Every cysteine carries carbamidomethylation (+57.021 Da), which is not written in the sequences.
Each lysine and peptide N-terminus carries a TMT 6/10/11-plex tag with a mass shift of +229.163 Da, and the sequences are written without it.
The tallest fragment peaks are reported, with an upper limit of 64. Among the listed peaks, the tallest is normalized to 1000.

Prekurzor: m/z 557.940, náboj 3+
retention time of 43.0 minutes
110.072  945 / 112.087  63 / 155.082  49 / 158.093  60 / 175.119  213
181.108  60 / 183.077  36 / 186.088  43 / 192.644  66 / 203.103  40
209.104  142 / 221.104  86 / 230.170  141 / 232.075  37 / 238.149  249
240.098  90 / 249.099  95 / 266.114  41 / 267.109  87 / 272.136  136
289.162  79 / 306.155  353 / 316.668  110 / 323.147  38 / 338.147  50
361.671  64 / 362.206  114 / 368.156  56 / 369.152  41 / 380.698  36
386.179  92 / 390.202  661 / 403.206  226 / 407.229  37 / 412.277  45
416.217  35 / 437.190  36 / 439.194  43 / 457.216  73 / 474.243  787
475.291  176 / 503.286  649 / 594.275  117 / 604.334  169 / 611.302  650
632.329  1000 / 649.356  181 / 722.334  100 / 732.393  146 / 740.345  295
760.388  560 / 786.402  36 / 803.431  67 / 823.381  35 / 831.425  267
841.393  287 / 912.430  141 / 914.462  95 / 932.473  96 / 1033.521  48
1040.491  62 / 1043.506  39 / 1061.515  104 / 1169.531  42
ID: CIEQATEHANNR (very strong, 99%)
Molecular formula: C64[13C]4H111N22[15N]O24S; Theoretical neutral mass: 1670.7998 Da; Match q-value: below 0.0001; Measured neutral mass: 1670.798 Da
Fragment assignments: 175.119 -> y1, 289.162 -> y2, 403.206 -> y3, 474.243 -> y4, 611.302 -> y5, 306.155 -> y5^2+, 740.345 -> y6, 841.393 -> y7, 912.430 -> y8, 1040.491 -> y9, 1169.531 -> y10, 390.202 -> b1, 503.286 -> b2, 632.329 -> b3, 760.388 -> b4, 831.425 -> b5, 932.473 -> b6, 1061.515 -> b7, 158.093 -> y1-17, 272.136 -> y2-17, 386.179 -> y3-17, 457.216 -> y4-17, 594.275 -> y5-17, 722.334 -> y6-18, 361.671 -> y6-18^2+, 823.381 -> y7-18, 914.462 -> b6-18, 1043.506 -> b7-18, 362.206 -> a1, 475.291 -> a2, 604.334 -> a3, 732.393 -> a4, 803.431 -> a5, 1033.521 -> a7, 181.108 -> int(HA-28), 186.088 -> int(AN), 209.104 -> int(HA), 249.099 -> int(EH-18), 267.109 -> int(EH), 323.147 -> int(HAN), 338.147 -> int(EHA), 368.156 -> int(TEH), 437.190 -> int(HANN), 439.194 -> int(ATEH), 110.072 -> imm. H, 112.087 -> imm. R-17, 230.170 -> whole tag

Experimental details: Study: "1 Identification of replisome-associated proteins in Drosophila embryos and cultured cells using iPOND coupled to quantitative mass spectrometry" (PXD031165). The biological material was derived from Drosophila melanogaster. Proteolysis was carried out with trypsin. Fragmentation technique: HCD.